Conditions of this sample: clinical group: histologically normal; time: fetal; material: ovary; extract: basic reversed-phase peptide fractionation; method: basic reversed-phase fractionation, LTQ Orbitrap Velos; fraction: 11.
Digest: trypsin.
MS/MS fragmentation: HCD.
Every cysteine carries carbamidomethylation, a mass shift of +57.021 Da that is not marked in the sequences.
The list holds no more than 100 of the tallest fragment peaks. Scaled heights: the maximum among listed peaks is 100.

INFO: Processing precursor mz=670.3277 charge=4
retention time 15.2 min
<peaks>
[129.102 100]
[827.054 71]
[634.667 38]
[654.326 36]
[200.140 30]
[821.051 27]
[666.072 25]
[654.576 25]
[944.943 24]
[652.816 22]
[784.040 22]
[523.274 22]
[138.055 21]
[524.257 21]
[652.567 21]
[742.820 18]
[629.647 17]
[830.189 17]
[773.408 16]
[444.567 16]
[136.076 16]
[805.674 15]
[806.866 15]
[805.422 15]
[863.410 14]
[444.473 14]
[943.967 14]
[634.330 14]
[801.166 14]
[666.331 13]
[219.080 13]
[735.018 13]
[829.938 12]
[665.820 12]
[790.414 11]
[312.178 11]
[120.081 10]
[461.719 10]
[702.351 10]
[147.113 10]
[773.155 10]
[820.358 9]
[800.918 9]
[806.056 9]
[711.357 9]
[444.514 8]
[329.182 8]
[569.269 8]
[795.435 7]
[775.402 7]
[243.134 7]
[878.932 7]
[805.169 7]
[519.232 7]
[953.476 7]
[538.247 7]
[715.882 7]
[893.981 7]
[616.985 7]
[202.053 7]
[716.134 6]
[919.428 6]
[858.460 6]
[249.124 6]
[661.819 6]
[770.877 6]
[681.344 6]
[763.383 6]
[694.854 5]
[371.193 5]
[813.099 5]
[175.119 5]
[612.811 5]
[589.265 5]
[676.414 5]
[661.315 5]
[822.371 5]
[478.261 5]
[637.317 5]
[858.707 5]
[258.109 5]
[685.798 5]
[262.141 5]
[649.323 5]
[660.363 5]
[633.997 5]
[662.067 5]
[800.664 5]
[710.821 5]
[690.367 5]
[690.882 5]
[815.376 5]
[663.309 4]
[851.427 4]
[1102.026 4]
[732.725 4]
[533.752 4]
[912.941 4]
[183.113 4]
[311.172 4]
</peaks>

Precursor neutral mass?
The calculation (m/z − 1.00728) × 4 returns 2677.282 Da.

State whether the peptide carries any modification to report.
Yes. Modification list: oxidation on M16.

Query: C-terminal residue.
Lysine (K).

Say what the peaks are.
m/z 147.113: y1
m/z 660.363: y5
m/z 775.402: y6
m/z 461.719: y7^2
m/z 519.232: y8^2
m/z 685.798: y11^2
m/z 742.820: y12^2
m/z 806.866: y13^2
m/z 538.247: y13^3
m/z 863.410: y14^2
m/z 944.943: y15^2
m/z 1102.026: y18^2
m/z 735.018: y18^3
m/z 784.040: y19^3
m/z 827.054: y20^3
m/z 652.567: y21^4
m/z 200.140: b2
m/z 329.182: b3
m/z 790.414: b7
m/z 953.476: b8
m/z 878.932: b15^2
m/z 129.102: y1-H2O
m/z 710.821: y12-CH4SO^2
m/z 912.941: y15-CH4SO^2
m/z 183.113: b2-NH3
m/z 311.172: b3-H2O
m/z 654.326: precursor-CH4SO^4
m/z 665.820: precursor-H2O^4
m/z 666.072: precursor-NH3^4
m/z 120.081: immonium F
m/z 136.076: immonium Y
m/z 652.816: y21^4 M+1
m/z 654.576: precursor-CH4SO^4 M+1

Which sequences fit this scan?
1) AKEFTNVYIKNFGEDM[Oxidation]DDERLK, probability 99%